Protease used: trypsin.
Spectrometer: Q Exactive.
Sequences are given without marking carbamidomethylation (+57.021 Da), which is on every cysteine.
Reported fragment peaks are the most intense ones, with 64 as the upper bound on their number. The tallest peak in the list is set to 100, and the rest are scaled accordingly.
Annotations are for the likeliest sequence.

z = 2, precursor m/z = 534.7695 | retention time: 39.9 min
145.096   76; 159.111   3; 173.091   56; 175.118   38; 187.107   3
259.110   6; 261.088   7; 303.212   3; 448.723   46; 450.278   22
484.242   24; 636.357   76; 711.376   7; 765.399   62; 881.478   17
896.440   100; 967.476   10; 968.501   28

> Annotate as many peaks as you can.
- 175.12: y1 +R
- 303.21: y2 +K
- 450.28: y3 +F
- 636.36: y4 +W
- 765.40: y5 +E
- 896.44: y6 +M
- 448.72: y6++
- 967.48: y7 +A
- 484.24: y7++
- 173.09: b2 +TA
- 145.10: a2
- 261.09: internal ME

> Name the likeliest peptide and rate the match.
TAMEWFKR
Estimated confidence: confident

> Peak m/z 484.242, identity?
The identity of the m/z 484.242 peak is y7++: the last 7 residues (AMEWFKR), charge 2+.

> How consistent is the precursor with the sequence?
That is an error of +2.1 ppm, since the calculated m/z is 534.7684.

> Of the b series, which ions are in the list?
b2.